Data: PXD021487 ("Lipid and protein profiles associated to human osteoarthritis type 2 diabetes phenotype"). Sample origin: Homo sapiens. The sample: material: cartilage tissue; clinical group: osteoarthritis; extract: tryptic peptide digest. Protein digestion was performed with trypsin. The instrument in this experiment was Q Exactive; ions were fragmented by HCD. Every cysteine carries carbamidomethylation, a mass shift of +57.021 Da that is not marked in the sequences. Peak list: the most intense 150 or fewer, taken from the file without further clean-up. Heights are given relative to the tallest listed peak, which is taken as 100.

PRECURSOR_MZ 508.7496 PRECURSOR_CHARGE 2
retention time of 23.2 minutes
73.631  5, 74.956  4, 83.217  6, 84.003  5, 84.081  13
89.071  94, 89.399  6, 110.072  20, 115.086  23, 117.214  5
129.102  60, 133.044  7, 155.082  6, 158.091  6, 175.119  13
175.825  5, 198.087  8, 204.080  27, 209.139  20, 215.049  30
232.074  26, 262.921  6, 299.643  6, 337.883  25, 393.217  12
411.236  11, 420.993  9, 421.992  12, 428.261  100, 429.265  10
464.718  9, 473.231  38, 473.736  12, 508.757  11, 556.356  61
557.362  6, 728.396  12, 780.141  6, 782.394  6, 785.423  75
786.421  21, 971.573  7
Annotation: 84.081 = K-NH3 immonium | 133.044 = C(cam) immonium | 155.082 = PG internal | 158.091 = y1-NH3 | 175.119 = y1 | 204.080 = a2 | 232.074 = b2 | 393.217 = y8++ | 411.236 = y4-NH3 | 428.261 = y4 | 429.265 = y4 M+1 | 464.718 = y9-NH3++ | 473.231 = y9++ | 473.736 = y9++ M+1 | 556.356 = y5 | 557.362 = y5 M+1 | 785.423 = y8 | 786.421 = y8 M+1
Assignment: ACGGDKPGVR
Match confidence: 99%
Cleavages seen: 5 of 9; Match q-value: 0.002; Organism: Homo sapiens; Cleavage: one end was not made by the enzyme